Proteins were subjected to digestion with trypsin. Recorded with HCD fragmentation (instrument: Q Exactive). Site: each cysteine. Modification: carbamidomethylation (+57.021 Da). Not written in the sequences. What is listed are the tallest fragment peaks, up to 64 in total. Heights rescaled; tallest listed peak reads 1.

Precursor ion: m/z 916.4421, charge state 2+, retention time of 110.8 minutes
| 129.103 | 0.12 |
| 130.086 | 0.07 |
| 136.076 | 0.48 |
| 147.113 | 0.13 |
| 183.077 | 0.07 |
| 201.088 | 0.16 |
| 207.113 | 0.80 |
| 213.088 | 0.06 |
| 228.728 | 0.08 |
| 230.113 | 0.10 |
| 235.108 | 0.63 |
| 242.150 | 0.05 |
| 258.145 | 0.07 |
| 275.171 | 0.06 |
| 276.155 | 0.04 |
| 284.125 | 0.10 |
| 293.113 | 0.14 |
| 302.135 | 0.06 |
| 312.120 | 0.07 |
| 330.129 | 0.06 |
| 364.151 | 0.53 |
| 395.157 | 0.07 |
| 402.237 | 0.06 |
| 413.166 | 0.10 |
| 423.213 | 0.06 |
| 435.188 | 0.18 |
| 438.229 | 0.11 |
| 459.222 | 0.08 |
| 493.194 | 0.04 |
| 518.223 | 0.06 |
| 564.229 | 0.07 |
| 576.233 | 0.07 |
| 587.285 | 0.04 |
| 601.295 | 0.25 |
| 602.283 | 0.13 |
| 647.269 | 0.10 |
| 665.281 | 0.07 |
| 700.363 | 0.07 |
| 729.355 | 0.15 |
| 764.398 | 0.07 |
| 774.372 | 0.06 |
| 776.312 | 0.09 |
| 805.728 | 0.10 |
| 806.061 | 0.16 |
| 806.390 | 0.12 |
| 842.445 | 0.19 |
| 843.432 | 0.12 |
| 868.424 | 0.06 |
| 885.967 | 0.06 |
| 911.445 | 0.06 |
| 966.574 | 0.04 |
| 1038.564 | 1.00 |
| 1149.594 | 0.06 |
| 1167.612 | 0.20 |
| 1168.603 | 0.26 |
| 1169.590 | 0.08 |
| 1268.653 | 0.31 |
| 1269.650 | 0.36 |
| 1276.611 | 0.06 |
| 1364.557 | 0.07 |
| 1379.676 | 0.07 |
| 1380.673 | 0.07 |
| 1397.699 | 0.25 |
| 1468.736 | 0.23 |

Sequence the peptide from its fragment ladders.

Precursor neutral mass is 1830.870 Da (m/z 916.4421, charge state 2+).

From the C-terminus, the y series, with water plus one proton (19.018) as its origin:
y1 147.113: +128.095 = K
y2 275.171: +128.058 = Q
y4 601.295: +326.124 = tentatively Y + Y
y5 729.355: +128.060 = Q
y6 842.445: +113.090 = L/I
y8 1038.564: +196.119 = a gap, perhaps P + V
y9 1167.612: +129.048 = E
y10 1268.653: +101.041 = T
y11 1397.699: +129.046 = tentatively E
y12 1468.736: +71.037 = A
Step from the final y ion to the whole peptide (MH+): 363.14 = an open gap

b ions: N-terminus first, starting mass one proton (1.007):
b2 235.108: +234.101 = a gap, perhaps A + Y, or F + S, or H + P
b3 364.151: +129.043 = E
b4 435.188: +71.037 = A
b5 564.229: +129.041 = tentatively E
b6 665.281: +101.052 = T

These singly charged ions give only part of the sequence: [gap 234.101]EA[gap 129.041]TE[gap 196.119]LQ[gap 326.124]QK. Any L could be I.

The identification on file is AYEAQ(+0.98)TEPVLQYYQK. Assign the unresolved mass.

Gap 234.101 -> AY (234.100)
Gap 129.041 -> Q(+0.98) (129.043)
Gap 196.119 -> PV (196.121)
Gap 326.124 -> YY (326.127)
Total: 1830.868 Da calculated, 1830.870 Da from the precursor.

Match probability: 99%
Ions assigned: y(1)-H2O at 129.103, y(1)-NH3 at 130.086, imm(Y) at 136.076, y(1) at 147.113, internal EA-H2O at 183.077, internal EA at 201.088, a(2) at 207.113, b(2) at 235.108, internal LQ at 242.150, y(2)-NH3 at 258.145, y(2) at 275.171, internal AQ(+0.98)T-H2O at 284.125, internal YE at 293.113, internal AQ(+0.98)T at 302.135, internal EAQ(+0.98)-H2O at 312.120, internal EAQ(+0.98) at 330.129, b(3) at 364.151, b(4) at 435.188, internal YEAQ(+0.98) at 493.194, b(5) at 564.229, y(4) at 601.295, b(6)-H2O at 647.269, b(6) at 665.281, y(5) at 729.355, internal PVLQYY at 764.398, b(7)-H2O at 776.312, y(6) at 842.445, y(8) at 1038.564, y(9)-H2O at 1149.594, y(9) at 1167.612, y(10) at 1268.653, y(10) isotope at 1269.650, y(11)-H2O at 1379.676, y(11)-NH3 at 1380.673, y(11) at 1397.699, y(12) at 1468.736